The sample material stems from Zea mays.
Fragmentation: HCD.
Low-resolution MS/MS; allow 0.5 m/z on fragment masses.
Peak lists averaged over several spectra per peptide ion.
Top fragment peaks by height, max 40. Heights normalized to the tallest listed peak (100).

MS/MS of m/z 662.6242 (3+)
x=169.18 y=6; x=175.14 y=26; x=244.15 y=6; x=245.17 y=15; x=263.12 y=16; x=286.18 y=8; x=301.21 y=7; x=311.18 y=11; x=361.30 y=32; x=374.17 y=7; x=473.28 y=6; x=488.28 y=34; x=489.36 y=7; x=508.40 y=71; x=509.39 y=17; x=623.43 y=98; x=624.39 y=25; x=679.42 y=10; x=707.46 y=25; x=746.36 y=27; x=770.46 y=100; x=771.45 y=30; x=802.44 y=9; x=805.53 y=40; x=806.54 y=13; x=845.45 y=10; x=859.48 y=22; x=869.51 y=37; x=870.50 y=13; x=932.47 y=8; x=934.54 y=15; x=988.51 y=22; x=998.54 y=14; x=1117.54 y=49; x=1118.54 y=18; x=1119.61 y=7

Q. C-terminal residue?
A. Residue: arginine (R).

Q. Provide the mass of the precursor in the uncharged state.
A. Neutral mass: 1984.851 Da; formula: (m/z − 1.00728) × 3.

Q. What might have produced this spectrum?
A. {"ADGKPGMSDEEVM(ox)DFVSR": 0.99}

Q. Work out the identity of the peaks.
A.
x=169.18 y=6 b2-H2O; x=175.14 y=26 y1; x=244.15 y=6 b3; x=245.17 y=15 y2-NH3; x=263.12 y=16 ?; x=286.18 y=8 ?; x=301.21 y=7 ?; x=311.18 y=11 ?; x=361.30 y=32 y3; x=374.17 y=7 ?; x=473.28 y=6 ?; x=488.28 y=34 ?; x=489.36 y=7 ?; x=508.40 y=71 y4; x=509.39 y=17 y4 iso1; x=623.43 y=98 y5; x=624.39 y=25 y5 iso1; x=679.42 y=10 ?; x=707.46 y=25 ?; x=746.36 y=27 ?; x=770.46 y=100 y6; x=771.45 y=30 y6 iso1; x=802.44 y=9 ?; x=805.53 y=40 ?; x=806.54 y=13 ?; x=845.45 y=10 ?; x=859.48 y=22 b9; x=869.51 y=37 y7; x=870.50 y=13 y7 iso1; x=932.47 y=8 ?; x=934.54 y=15 ?; x=988.51 y=22 b10; x=998.54 y=14 y8; x=1117.54 y=49 b11; x=1118.54 y=18 b11 iso1; x=1119.61 y=7 ?

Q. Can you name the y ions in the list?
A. y1, y3, y4, y5, y6, y7 and y8.